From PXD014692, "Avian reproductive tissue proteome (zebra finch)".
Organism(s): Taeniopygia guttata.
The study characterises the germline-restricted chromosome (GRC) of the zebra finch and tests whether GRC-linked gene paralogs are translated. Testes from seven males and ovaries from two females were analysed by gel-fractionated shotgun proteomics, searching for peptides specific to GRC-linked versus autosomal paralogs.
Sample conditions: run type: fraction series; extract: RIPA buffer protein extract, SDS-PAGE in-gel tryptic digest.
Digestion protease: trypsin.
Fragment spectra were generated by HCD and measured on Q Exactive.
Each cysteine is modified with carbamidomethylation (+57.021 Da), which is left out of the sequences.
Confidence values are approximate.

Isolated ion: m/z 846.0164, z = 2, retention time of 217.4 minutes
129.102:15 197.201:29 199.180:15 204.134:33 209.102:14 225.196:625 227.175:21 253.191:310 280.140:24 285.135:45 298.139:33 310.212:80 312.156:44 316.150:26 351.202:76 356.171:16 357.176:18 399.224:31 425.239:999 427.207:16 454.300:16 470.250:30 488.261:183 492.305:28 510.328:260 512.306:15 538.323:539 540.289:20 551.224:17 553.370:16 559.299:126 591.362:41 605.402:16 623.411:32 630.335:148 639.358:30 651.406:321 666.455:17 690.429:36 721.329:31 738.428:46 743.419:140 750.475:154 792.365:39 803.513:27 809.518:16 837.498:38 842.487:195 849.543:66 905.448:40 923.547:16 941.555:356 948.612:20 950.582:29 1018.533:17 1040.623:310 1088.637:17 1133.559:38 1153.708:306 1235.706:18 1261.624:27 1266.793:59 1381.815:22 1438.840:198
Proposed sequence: [+26.0157]-LLGDILVVVLAAHFGK
Confidence: 90%
Could also be: none
PTMs: an acetaldehyde adduct on the N-terminus | Theoretical neutral mass: 1690.0182 Da | Backbone bonds with an ion: 13 of 15 | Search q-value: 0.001 | Precursor neutral mass: 1690.018 Da
Assignments: y1-H2O (129.102), int IL-CO (199.180), y2 (204.134), int AH (209.102), a2 (225.196), int IL (227.175), b2 (253.191), int AAH (280.140), int HF (285.135), b3 (310.212), y3 (351.202), int AHF (356.171), int LGDI (399.224), b4 (425.239), int AAHF (427.207), y4-H2O (470.250), y4 (488.261), a5 (510.328), y10-NH3^2 (512.306), b5 (538.323), y5 (559.299), a6 (623.411), y6 (630.335), b6 (651.406), y7 (743.419), b7 (750.475), parent-NH3^2 (837.498), y8 (842.487), b8 (849.543), y9 (941.555), b9 (948.612), y10 (1040.623), y11 (1153.708), y12 (1266.793), y13 (1381.815), y14 (1438.840)